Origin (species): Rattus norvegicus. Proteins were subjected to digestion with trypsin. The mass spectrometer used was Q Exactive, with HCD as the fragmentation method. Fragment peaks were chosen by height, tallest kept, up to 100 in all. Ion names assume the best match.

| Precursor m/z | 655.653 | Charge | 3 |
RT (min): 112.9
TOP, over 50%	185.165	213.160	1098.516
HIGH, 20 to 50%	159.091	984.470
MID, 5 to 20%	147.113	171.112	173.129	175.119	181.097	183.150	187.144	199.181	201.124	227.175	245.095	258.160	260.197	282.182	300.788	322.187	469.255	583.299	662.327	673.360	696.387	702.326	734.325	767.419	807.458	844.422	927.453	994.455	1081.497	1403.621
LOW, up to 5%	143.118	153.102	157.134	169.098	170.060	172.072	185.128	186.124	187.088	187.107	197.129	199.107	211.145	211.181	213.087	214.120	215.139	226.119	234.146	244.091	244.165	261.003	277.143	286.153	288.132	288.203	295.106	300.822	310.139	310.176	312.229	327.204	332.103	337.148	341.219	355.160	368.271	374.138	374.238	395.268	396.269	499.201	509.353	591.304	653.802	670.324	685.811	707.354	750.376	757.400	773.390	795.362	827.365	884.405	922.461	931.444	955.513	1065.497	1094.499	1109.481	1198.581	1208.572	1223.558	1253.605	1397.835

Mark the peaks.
{"147.113": "y1 +K", "260.197": "y2 +I", "374.238": "y3 +N", "707.354": "y5 +WM[Oxidation]", "844.422": "y6 +H", "931.444": "y7 +S", "1094.499": "y8 +Y", "1223.558": "y9 +E", "734.325": "y11^2 +PM[Oxidation]", "827.365": "y12^2 +W", "213.160": "b2 +VL", "312.229": "b3 +V", "702.326": "y11-64^2", "795.362": "y12-64^2", "185.165": "a2", "374.138": "PM[Oxidation]E internal", "159.091": "imm. W"}

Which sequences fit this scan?
VLVWPM[Oxidation]EYSHWM[Oxidation]NIK
Chance of being right: 0.85
Could also be: VLVWPM[Oxidation]EYSHWM[Oxidation]NLK 0.15
Further peaks fit a co-eluting peptide: LVNGC[Carbamidomethyl]ALNFFR/2 at m/z 655.84, with y1 175.119, y2 322.187, b3 327.204, y3 469.255, y4 583.299, y5 696.387, y6 767.419, y7 927.453, y8 984.470, y9 1098.516